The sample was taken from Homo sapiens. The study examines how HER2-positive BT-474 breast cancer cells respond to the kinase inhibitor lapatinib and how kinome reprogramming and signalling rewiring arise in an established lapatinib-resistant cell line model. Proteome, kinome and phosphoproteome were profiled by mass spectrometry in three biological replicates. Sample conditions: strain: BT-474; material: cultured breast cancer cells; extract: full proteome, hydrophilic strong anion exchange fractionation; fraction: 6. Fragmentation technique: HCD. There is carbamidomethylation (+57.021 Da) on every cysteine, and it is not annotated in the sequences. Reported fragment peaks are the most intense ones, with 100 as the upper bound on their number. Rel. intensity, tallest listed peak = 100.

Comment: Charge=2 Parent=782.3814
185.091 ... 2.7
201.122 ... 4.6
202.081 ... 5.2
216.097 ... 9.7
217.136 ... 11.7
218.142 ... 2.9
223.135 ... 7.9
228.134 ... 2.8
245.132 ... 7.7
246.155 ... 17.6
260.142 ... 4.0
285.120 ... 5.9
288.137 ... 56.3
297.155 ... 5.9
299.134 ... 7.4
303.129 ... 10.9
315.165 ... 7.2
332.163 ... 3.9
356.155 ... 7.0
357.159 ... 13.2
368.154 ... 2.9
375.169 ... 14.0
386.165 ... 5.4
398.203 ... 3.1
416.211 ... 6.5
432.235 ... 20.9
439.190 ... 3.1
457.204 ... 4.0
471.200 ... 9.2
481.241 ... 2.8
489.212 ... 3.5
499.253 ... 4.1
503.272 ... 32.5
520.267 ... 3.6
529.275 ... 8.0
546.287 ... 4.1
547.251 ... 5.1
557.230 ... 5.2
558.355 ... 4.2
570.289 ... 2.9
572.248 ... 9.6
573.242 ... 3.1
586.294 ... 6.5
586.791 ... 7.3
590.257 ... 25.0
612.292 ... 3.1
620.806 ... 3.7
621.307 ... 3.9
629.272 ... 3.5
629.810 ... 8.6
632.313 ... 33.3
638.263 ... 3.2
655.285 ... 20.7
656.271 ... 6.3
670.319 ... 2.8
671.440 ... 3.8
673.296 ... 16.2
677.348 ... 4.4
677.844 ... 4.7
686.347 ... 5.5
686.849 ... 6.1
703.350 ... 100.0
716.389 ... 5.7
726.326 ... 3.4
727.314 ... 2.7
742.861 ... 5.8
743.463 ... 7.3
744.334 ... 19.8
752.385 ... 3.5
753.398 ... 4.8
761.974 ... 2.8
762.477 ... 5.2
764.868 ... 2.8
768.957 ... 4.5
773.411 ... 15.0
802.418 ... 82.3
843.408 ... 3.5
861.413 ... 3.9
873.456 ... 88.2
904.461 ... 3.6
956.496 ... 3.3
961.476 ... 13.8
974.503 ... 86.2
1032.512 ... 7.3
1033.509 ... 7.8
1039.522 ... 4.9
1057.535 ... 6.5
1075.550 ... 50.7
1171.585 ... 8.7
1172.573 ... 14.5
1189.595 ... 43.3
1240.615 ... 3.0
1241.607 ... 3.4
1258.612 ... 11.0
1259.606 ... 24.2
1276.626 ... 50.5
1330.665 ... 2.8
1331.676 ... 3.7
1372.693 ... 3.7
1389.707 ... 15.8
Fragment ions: int LS at 201.122 | int SN at 202.081 | int NT at 216.097 | y2 at 246.155 | a2 at 260.142 | int SNT-H2O at 285.120 | b2 at 288.137 | int LSN-H2O at 297.155 | int SNT at 303.129 | int LSN at 315.165 | b3-H2O at 357.159 | b3 at 375.169 | int LSNT at 416.211 | y3 at 432.235 | b4-H2O at 471.200 | b4 at 489.212 | y4 at 503.272 | y10-H2O++ at 529.275 | b5-H2O at 572.248 | y11-H2O++ at 586.294 | y11-NH3++ at 586.791 | b5 at 590.257 | y12-H2O++ at 629.810 | y5 at 632.313 | b6-H2O at 673.296 | y13-H2O++ at 686.347 | y13-NH3++ at 686.849 | y6 at 703.350 | b7-H2O at 744.334 | y7 at 802.418 | b8-H2O at 843.408 | b8 at 861.413 | y8 at 873.456 | y9-H2O at 956.496 | y9 at 974.503 | y10-H2O at 1057.535 | y10 at 1075.550 | y11-H2O at 1171.585 | y11-NH3 at 1172.573 | y11 at 1189.595 | y12-H2O at 1258.612 | y12-NH3 at 1259.606 | y12 at 1276.626 | y13-NH3 at 1372.693 | y13 at 1389.707
Assignment: [+43.0058]-MLSNTTAVAEAWAR
Reliability: firm
PTMs: carbamylation on the N-terminus | Precursor mass error: -1.8 ppm | Explained intensity: 78% | Bond coverage: 12 of 13 | Precursor neutral mass: 1562.748 Da